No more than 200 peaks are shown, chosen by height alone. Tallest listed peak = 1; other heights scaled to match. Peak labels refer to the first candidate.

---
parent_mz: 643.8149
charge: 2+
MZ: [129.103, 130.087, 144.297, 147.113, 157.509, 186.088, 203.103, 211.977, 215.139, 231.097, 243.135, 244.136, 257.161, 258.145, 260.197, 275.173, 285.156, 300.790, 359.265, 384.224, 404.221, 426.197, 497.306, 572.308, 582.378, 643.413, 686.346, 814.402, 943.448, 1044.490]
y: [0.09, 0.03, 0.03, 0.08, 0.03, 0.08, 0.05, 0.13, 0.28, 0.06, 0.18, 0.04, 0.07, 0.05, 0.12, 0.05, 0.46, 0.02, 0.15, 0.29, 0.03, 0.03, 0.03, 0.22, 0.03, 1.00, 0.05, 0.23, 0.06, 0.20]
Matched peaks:
147.11  y1 +K
275.17  y2 +Q
404.22  y3 +E
572.31  y5 +PA
686.35  y6 +N
814.40  y8 +GA
943.45  y9 +E
1044.49  y10 +T
243.14  b2 +IE
129.10  y1-H2O
130.09  y1-NH3
257.16  y2-H2O
258.15  y2-NH3
215.14  a2
186.09  internal AN
203.10  internal ET-CO
231.10  internal ET
426.20  internal PAEQ
244.14  b2 iso1
Interpretation: IETEGANPAEQK
Estimated probability: 99%
Next best: nothing close
Modifications: none; Calculated mass: 1285.6150 Da; Precursor mass error: +0.2 ppm; Bonds covered: 8 of 11; Protein's organism: Bacillus subtilis; Precursor neutral mass: 1285.615 Da

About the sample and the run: The sample derives from Bacillus subtilis subsp. subtilis str. 168. Recorded for this sample: strain: 168. Digestion of the proteins employed trypsin. The instrument was Q Exactive.